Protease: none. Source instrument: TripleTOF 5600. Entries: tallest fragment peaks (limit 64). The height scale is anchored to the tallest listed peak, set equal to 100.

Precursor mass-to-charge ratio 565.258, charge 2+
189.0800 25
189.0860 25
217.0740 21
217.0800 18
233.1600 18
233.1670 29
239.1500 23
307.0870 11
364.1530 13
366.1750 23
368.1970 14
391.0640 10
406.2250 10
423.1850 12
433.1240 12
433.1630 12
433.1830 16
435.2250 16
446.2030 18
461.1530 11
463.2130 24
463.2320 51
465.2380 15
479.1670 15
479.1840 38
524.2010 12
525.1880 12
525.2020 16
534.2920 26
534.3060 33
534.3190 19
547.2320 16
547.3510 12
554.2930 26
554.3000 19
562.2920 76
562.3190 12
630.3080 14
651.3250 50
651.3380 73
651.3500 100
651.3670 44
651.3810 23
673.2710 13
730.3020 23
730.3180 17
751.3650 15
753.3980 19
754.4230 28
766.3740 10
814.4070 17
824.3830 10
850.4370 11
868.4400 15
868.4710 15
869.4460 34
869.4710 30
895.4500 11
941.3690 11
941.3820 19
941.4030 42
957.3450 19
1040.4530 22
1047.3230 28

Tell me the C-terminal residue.
Alanine, symbol A.

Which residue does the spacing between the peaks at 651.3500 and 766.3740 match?
That is a gap of 115.0240, so it matches aspartate (D) (residue mass 115.0269).

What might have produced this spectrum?
SEFDPPGPNVA
P(correct): 0.99

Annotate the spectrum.
a2 at 189.09; b2 at 217.08; b3 at 364.15; PGPN internal at 366.18; PPGPN internal at 463.23; b4 at 479.18; y6 at 554.29; y7 at 651.35; b6 at 673.27; b7 at 730.30; y8 at 766.37; b9 at 941.40; b10 at 1040.45

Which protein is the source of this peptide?
Eukaryotic translation initiation factor 3 subunit G (EIF3G, O75821), residues 108 to 118.

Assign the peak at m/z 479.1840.
m/z 479.1840 is due to b4, that is, the first 4 residues (SEFD), charge 1+.

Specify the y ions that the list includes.
y6, y7 and y8.